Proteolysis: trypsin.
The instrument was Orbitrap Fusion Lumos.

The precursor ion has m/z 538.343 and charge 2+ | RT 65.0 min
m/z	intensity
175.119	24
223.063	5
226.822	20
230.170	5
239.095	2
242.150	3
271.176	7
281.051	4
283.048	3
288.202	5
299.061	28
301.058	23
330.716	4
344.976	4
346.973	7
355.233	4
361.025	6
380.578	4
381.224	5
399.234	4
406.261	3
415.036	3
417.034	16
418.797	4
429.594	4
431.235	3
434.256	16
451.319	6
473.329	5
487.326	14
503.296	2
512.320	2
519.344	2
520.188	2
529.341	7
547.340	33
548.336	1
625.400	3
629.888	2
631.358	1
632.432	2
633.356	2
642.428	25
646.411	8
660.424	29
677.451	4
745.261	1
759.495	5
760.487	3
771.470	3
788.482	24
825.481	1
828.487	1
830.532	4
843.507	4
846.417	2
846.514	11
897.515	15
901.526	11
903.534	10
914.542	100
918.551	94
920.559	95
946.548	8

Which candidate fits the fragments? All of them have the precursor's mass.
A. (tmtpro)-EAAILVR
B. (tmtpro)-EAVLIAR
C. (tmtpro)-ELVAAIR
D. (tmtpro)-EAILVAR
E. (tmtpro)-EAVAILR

C, i.e. (tmtpro)-ELVAAIR.

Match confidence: 0.90
Assignments: 175.12: y1, 288.20: y2, 529.34: y5, 642.43: y6, 434.26: b1, 547.34: b2, 646.41: b3, 788.48: b5, 271.18: y2-NH3, 512.32: y5-NH3, 625.40: y6-NH3, 406.26: a1, 519.34: a2, 760.49: a5, 242.15: int(VAA), 355.23: int(LVAA)